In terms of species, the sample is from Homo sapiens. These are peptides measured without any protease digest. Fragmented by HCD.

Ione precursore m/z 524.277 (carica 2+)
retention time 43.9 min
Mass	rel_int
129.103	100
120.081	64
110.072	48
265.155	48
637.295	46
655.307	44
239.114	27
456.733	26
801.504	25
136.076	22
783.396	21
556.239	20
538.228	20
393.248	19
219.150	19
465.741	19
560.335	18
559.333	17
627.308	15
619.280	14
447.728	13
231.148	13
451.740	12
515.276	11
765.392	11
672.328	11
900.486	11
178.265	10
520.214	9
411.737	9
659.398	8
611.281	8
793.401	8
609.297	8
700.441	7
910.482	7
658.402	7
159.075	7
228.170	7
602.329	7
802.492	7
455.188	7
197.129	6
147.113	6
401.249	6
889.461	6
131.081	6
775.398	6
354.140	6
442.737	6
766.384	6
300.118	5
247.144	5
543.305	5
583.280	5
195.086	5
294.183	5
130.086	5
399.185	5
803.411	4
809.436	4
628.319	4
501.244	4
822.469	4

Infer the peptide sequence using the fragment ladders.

The neutral mass is 1046.539 Da for the 2+ precursor at m/z 524.277.

The y-ion series, read from the C-terminus, with a start of 19.018 (water plus a proton):
y2 265.155: +246.137 = possibly F + V (order not shown)
y3 393.248: +128.093 = K
y? 809.436: +416.188 = a gap, left open
y? 910.482: +101.046 = T
From the final y ion to the full peptide (MH+): 137.06 = H

b series from the N-terminal end, starting value H+ (1.007):
b2 239.114: +238.107 = possibly H + T (order not shown)
b3 354.140: +115.026 = D
b4 455.188: +101.048 = T
b5 556.239: +101.051 = T
b6 655.307: +99.068 = V
b7 783.396: +128.089 = K
The whole peptide (MH+ - H2O) lies 246.14 above the last b ion, matching possibly F + V (order not shown)

Sequence with mass gaps: HTDTTVK<246.137>.

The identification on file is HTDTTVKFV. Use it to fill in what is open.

FV accounts for the 246.137 gap (calc. 246.137).
Whole peptide: calculated 1046.540 Da, measured 1046.539.

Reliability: high
Peak assignments: imm(H) (110.072), imm(F) (120.081), internal-VK (228.170), b2 (239.114), y2-H2O (247.144), y2 (265.155), b3 (354.140), y3 (393.248), b4 (455.188), b8-H2O^2 (456.733), b8^2 (465.741), precursor-H2O^2 (515.276), b5-H2O (538.228), b5 (556.239), a6 (627.308), b6-H2O (637.295), b6 (655.307), b7-H2O (765.392), b7-NH3 (766.384), b7 (783.396), y7 (809.436), y8 (910.482)